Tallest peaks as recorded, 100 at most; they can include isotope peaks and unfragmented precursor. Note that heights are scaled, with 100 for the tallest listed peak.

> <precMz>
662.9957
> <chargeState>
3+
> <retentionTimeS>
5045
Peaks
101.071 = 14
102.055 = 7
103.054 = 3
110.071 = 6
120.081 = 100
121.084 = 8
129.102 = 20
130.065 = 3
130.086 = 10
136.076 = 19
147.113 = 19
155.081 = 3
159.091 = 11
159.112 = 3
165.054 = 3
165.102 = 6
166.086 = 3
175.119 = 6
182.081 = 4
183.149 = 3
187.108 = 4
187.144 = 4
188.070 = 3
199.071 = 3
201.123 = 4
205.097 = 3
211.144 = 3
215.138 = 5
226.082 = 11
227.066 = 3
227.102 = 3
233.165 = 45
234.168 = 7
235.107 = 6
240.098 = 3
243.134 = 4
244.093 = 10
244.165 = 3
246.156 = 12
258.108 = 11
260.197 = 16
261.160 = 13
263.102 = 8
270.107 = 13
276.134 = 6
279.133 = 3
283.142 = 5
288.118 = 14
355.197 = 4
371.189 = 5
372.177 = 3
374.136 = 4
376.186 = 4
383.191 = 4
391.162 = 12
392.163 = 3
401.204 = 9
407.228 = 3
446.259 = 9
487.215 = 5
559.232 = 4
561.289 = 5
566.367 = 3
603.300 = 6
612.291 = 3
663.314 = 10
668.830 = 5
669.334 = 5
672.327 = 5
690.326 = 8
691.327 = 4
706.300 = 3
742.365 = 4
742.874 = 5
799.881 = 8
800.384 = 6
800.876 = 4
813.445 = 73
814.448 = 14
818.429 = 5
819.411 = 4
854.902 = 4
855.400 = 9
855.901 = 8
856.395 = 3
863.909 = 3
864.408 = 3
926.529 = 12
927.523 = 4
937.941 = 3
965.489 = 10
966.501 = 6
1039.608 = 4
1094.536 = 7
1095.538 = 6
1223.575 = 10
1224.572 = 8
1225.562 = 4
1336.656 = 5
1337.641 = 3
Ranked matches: {"LFQDFLEEFKEDGEIK": "99%"}
Molecular formula: C92H135N19O30
Monoisotopic mass: 1985.9622 Da
Intensity explained: 58%
Protein: DNA replication licensing factor Mcm6 (Mcm6, Q9V461)
Residues: 24-39
Precursor neutral mass: 1985.965 Da
Interpreted peaks: 120.081 immonium F | 233.165 a2+ | 129.102 y1-H2O+ | 147.113 y1+ | 260.197 y2+ | 101.071 immonium Q | 261.160 b2+ | 391.162 internal FQD | 965.489 y8+ | 244.093 internal QD | 130.086 y1-NH3+ | 1223.575 y10+ | 855.400 b14-H2O++ | 446.259 y4+ | 401.204 y7-NH3++ | 690.326 y6+ | 855.901 b14-H2O++ isotope | 799.881 b13++ | 121.084 immonium F isotope | 1224.572 y10+ isotope | 263.102 internal DF | 234.168 a2+ isotope | 1094.536 y9+ | 102.055 immonium E | 276.134 internal FQ | 800.384 b13++ isotope | 966.501 y8+ isotope | 235.107 internal DF-CO | 1095.538 y9+ isotope | 1336.656 y11+ | 215.138 internal LE-CO | 818.429 y7+ | 487.215 b4-NH3+ | 669.334 y11++ isotope | 672.327 y6-H2O+ | 668.830 y11++ | 561.289 y5+ | 742.365 y12++ | 243.134 internal LE | 854.902 y14-H2O++ | 376.186 internal DFL | 691.327 y6+ isotope | 392.163 internal FQD isotope | 864.408 y14++ isotope | 372.177 internal LEE | 612.291 y10++ | 863.909 y14++

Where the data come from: Sample from Drosophila melanogaster. The digesting enzyme was trypsin. Recorded with HCD fragmentation (instrument: Q Exactive).